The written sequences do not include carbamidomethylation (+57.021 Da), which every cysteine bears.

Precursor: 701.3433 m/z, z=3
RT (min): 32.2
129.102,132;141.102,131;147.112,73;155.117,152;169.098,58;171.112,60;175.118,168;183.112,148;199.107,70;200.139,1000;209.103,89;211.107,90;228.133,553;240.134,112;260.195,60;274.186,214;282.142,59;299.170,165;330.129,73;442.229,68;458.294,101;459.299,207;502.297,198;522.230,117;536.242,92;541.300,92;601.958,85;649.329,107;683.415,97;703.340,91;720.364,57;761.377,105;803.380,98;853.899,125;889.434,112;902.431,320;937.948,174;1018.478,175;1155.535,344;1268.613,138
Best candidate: NIAPTAEHLHEQSGDVEVR
Assignment confidence: 0.99
Mods: none; Molecular formula: C88H140N28O32; Monoisotopic mass: 2101.0188 Da; Intensity explained: 75%; Protein match: ATPase family AAA domain-containing protein 2 (Atad2, G3X963); Residues: 135-153; Protein's organism: Mus musculus; Precursor neutral mass: 2101.008 Da; Order taken from the database: N1-I2, A6-E7, S13-D15, V16-E17
Matched peaks: [(141.10, "int AP-28"), (169.10, "int AP"), (171.11, "int PT-28"), (175.12, "y1"), (199.11, "int PT"), (200.14, "a2"), (211.11, "b2-17"), (228.13, "b2"), (274.19, "y2"), (282.14, "b3-17"), (299.17, "b3"), (502.30, "y4"), (536.24, "int PTAEH"), (601.96, "y16^3+"), (649.33, "int PTAEHL"), (703.34, "y12^2+"), (761.38, "y7"), (803.38, "y14^2+"), (853.90, "y15^2+"), (889.43, "y8"), (902.43, "y16^2+"), (937.95, "y17^2+"), (1018.48, "y9"), (1155.54, "y10"), (1268.61, "y11")]

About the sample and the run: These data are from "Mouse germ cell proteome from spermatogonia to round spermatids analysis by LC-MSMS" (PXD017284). Sample source (organism): Mus musculus. Digestion was done with trypsin. Spectra were acquired by HCD fragmentation; the instrument was Q Exactive HF.